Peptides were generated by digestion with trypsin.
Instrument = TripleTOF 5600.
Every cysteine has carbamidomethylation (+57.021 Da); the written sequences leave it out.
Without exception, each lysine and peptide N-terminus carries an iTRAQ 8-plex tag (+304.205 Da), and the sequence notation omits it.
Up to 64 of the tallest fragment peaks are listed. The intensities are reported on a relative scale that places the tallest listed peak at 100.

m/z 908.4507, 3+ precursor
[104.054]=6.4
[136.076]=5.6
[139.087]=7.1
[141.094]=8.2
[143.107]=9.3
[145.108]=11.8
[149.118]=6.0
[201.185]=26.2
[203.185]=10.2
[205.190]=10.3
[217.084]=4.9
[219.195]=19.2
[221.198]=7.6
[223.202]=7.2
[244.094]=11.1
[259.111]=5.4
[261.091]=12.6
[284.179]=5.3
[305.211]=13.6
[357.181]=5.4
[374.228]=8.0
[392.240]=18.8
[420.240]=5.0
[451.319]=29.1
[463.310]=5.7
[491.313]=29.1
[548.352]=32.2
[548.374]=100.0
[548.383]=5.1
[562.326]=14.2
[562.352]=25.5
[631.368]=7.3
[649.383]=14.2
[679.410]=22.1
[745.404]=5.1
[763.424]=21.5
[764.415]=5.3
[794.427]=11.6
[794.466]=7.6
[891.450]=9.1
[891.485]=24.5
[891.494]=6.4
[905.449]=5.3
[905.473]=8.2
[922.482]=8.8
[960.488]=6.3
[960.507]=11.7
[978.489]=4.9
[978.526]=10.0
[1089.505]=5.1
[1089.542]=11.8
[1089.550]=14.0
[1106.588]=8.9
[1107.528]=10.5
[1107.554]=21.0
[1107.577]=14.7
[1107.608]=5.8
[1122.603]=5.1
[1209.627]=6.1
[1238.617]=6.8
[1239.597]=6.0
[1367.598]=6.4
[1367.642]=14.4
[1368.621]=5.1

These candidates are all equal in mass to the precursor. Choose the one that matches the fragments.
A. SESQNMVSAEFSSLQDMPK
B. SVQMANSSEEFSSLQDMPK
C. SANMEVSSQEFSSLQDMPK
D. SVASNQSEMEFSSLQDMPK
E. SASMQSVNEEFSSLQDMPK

Candidate D.

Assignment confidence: 0.99
Annotated peaks: 451.319 y1+; 548.374 y2+; 679.410 y3+; 794.427 y4+; 922.482 y5+; 1122.603 y7+; 1209.627 y8+; 392.240 b1+; 491.313 b2+; 562.352 b3+; 649.383 b4+; 763.424 b5+; 891.485 b6+; 978.526 b7+; 1107.554 b8+; 1238.617 b9+; 1367.642 b10+; 905.473 y5-NH3+; 631.368 b4-H2O+; 745.404 b5-H2O+; 960.507 b7-H2O+; 1089.550 b8-H2O+; 463.310 a2+; 217.084 internal-SE; 244.094 internal-QD; 261.091 internal-EM; 104.054 imm. M; 305.211 cleaved tag